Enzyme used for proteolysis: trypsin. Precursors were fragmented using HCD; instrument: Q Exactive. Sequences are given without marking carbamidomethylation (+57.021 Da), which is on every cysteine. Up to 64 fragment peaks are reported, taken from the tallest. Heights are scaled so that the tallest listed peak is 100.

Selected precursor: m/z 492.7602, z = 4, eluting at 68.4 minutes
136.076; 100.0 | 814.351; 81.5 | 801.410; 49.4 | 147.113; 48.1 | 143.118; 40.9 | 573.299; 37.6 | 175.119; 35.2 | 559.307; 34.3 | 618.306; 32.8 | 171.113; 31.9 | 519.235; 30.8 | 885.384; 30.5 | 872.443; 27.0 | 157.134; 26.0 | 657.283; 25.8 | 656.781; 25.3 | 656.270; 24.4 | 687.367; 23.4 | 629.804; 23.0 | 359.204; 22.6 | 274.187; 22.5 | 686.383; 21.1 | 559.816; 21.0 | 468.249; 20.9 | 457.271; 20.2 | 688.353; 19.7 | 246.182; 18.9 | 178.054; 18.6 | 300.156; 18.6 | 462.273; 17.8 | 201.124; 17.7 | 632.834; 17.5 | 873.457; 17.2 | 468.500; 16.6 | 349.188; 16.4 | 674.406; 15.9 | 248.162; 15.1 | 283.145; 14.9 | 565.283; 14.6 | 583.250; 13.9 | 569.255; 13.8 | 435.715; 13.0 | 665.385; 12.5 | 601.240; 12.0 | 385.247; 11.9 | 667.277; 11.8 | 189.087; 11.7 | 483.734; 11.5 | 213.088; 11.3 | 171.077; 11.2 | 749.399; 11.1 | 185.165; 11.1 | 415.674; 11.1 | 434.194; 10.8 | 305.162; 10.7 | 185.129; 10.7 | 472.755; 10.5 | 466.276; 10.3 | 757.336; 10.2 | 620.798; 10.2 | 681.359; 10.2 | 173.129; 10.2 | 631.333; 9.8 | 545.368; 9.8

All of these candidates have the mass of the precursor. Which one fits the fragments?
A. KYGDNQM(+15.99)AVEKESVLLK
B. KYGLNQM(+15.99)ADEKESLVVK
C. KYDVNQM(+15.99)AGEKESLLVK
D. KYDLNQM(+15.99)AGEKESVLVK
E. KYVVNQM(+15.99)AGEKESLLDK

B fits best. Matched b and y ion counts: 2 for A, 11 for B, 2 for C, 6 for D and 2 for E.

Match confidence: 99%
Ion assignments: [(147.113, "y1"), (246.182, "y2"), (173.129, "y3^2+"), (545.368, "y5"), (674.406, "y6"), (466.276, "y8^2+"), (559.307, "y10^2+"), (632.834, "y11^2+"), (349.188, "b3"), (462.273, "b4"), (519.235, "b9^2+"), (457.271, "y8-H2O^2+"), (688.353, "y12-NH3^2+"), (801.410, "y14-H2O^2+"), (136.076, "immonium Y")]
Probably co-isolated: IADISPDVR/2 at m/z 493.27, with y1 175.119, b2 185.129, y2 274.187, b3 300.156, y5 573.299, y6 686.383, y8 872.443